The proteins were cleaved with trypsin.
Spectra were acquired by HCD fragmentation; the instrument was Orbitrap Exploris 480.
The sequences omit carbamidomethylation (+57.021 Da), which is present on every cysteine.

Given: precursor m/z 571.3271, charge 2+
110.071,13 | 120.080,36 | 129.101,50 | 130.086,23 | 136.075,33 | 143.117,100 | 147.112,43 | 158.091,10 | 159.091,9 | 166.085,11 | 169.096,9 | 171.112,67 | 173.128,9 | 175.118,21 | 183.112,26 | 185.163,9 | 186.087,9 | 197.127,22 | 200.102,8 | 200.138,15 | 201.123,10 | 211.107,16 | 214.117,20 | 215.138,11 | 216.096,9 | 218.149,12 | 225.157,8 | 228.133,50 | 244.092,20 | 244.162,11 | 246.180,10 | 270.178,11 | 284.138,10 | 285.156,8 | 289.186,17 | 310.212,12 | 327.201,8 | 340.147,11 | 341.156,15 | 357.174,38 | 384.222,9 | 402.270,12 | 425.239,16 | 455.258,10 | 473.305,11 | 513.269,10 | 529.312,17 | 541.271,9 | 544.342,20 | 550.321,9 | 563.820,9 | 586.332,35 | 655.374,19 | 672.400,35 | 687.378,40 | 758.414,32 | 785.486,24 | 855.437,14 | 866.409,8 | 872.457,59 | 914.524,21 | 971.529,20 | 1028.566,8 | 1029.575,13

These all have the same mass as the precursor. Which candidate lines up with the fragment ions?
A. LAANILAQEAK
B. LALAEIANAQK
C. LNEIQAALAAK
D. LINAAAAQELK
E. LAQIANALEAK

Candidate C. Per candidate, the matched b and y ions number 3 for A, 2 for B, 12 for C, 2 for D and 3 for E.

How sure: highly likely
Annotation: 147.112 y(1) +K; 218.149 y(2) +A; 289.186 y(3) +A; 402.270 y(4) +L; 473.305 y(5) +A; 544.342 y(6) +A; 672.400 y(7) +Q; 785.486 y(8) +I; 914.524 y(9) +E; 1028.566 y(10) +N; 228.133 b(2) +LN; 357.174 b(3) +E; 129.101 y(1)-H2O; 130.086 y(1)-NH3; 201.123 y(2)-NH3; 655.374 y(7)-NH3; 211.107 b(2)-NH3; 340.147 b(3)-NH3; 200.138 a(2); 327.201 int. AALA
Probably mixed in: GLVNATGPWVK, charge 2, m/z 571.32; its peaks: 171.112 b(2); 246.180 y(2); 270.178 b(3); 384.222 b(4); 455.258 b(5); 529.312 y(4); 586.332 y(5); 687.378 y(6); 758.414 y(7); 872.457 y(8); 971.529 y(9)